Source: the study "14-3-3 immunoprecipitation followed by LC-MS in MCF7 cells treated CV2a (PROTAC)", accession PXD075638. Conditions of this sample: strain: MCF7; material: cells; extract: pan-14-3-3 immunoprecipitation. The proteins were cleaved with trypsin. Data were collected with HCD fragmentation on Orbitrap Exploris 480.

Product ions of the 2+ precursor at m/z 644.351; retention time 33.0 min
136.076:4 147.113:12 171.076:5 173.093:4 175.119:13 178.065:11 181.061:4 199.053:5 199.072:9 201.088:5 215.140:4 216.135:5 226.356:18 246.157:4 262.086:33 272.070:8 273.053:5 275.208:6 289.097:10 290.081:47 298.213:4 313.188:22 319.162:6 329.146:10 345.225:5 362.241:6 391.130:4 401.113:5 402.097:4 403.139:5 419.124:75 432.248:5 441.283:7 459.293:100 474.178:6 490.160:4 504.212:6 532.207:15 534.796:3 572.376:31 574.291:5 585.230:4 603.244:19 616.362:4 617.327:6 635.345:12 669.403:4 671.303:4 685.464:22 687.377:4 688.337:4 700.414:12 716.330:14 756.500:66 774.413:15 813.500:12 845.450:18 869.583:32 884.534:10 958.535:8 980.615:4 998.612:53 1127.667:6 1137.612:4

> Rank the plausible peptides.
1. C[Carbamidomethyl]EEIAIIPSKK (99%)

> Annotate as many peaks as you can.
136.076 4 ?
147.113 12 y1
171.076 5 ?
173.093 4 ?
175.119 13 ?
178.065 11 ?
181.061 4 ?
199.053 5 ?
199.072 9 ?
201.088 5 ?
215.140 4 ?
216.135 5 internal-SK
226.356 18 ?
246.157 4 ?
262.086 33 a2
272.070 8 b2-H2O
273.053 5 ?
275.208 6 y2
289.097 10 ?
290.081 47 b2
298.213 4 internal-IAI
313.188 22 internal-PSK
319.162 6 ?
329.146 10 ?
345.225 5 ?
362.241 6 y3
391.130 4 a3
401.113 5 b3-H2O
402.097 4 ?
403.139 5 ?
419.124 75 b3
432.248 5 ?
441.283 7 y4-H2O
459.293 100 y4
474.178 6 ?
490.160 4 ?
504.212 6 a4
532.207 15 b4
534.796 3 ?
572.376 31 y5
574.291 5 ?
585.230 4 b5-H2O
603.244 19 b5
616.362 4 ?
617.327 6 ?
635.345 12 precursor-H2O²⁺
669.403 4 ?
671.303 4 ?
685.464 22 y6
687.377 4 ?
688.337 4 a6
700.414 12 ?
716.330 14 b6
756.500 66 y7
774.413 15 ?
813.500 12 ?
845.450 18 ?
869.583 32 y8
884.534 10 ?
958.535 8 ?
980.615 4 y9-H2O
998.612 53 ?
1127.667 6 y10
1137.612 4 ?

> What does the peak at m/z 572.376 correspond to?
At m/z 572.376 the ion is y5, which denotes the last 5 residues (IPSKK), charge 1+.

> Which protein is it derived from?
Small ribosomal subunit protein eS17 (RPS17, P08708), residues 35 to 45.

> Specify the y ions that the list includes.
y1, y2, y3, y4, y5, y6, y7, y8 and y10.